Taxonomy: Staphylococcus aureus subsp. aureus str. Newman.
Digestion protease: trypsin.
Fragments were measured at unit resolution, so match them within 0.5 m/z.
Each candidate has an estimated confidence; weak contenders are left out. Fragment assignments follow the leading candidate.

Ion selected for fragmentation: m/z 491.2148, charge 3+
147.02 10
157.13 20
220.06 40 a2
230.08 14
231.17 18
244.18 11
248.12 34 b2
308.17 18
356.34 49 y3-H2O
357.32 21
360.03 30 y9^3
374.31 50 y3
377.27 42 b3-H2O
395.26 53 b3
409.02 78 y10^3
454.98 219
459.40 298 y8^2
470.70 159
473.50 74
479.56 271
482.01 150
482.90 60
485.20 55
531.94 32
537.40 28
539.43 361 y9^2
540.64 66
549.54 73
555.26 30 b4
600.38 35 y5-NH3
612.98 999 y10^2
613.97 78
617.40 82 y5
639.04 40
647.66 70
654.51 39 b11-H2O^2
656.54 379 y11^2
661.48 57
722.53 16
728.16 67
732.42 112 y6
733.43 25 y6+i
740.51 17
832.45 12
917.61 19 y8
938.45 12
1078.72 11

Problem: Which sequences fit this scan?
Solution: C[Carbamidomethyl]SFC[Carbamidomethyl]GKDQDQVK, 99%

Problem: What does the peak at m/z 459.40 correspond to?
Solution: The m/z 459.40 peak is y8^2, meaning the last 8 residues (GKDQDQVK), charge 2+.

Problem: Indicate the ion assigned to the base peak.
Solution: The signal at m/z 612.98 is annotated y10^2: the last 10 residues (FCGKDQDQVK), charge 2+.